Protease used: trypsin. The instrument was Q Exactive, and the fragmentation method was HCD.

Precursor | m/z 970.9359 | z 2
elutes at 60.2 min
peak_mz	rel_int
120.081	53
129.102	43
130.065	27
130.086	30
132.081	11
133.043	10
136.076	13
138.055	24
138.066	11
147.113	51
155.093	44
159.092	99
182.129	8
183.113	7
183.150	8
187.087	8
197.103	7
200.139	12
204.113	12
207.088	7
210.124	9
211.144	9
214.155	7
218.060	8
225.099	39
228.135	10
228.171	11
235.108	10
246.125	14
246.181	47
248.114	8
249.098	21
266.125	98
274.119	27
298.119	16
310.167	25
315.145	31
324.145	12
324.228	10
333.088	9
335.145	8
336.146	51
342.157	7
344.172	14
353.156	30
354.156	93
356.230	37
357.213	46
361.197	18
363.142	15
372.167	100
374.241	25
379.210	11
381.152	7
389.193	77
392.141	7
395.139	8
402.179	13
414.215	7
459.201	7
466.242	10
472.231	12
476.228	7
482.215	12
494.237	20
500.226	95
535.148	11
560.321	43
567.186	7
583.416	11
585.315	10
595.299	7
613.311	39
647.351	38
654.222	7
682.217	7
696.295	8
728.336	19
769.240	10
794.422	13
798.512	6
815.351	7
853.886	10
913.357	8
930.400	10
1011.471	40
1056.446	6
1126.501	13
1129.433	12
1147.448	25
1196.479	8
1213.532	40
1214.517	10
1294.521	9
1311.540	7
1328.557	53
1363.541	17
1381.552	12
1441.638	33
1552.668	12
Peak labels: y1 +K = 147.113; y2 +V = 246.181; y3 +Q = 374.241; y4 +W = 560.321; y5 +S = 647.351; y6 +F = 794.422; y8 +GC[+57.0215] = 1011.471; y9 +D = 1126.501; y10 +S = 1213.532; y11 +N[+0.9840] = 1328.557; y12 +L = 1441.638; y14++ +HQ = 853.886; b2 +FS = 235.108; b3 +H = 372.167; b4 +Q = 500.226; b5 +L = 613.311; b6 +N[+0.9840] = 728.336; b8 +SD = 930.400; b10 +GC[+57.0215] = 1147.448; b11 +F = 1294.521; b12 +S = 1381.552; y1-H2O = 129.102; y1-NH3 = 130.086; y2-H2O = 228.171; y3-H2O = 356.230; y3-NH3 = 357.213; y11-NH3 = 1311.540; y13-NH3 = 1552.668; b3-H2O = 354.156; b4-H2O = 482.215; b5-H2O = 595.299; b10-H2O = 1129.433; b12-H2O = 1363.541; a3 = 344.172; a4 = 472.231; a5 = 585.315; int SH-CO = 197.103; int QV-CO = 200.139; int SH-H2O = 207.088; int GC[+57.0215] = 218.060; int SH = 225.099; int QV = 228.135; int SW-CO = 246.125; int HQ = 266.125; int SW = 274.119; int WQ = 315.145; int DGC[+57.0215] = 333.088; int SHQ-H2O = 335.145; int SHQ = 353.156; int HQL = 379.210; int C[+57.0215]FS = 395.139; int SWQ = 402.179; int WQV = 414.215; int SHQL = 466.242; int HQLN[+0.9840] = 494.237; immonium F = 120.081; immonium C(cam) = 133.043; immonium W = 159.092
Candidate: FSHQLN[+0.9840]SDGC[+57.0215]FSWQVK
Probability: 0.99
Chemical formula: C86H121N23O27S
Calculated mass: 1939.8523 Da
Precursor mass error: +2.5 ppm
Cleavages seen: 13 of 15
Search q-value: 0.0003
Residues whose order the peaks leave open: F1-S2, G9-C10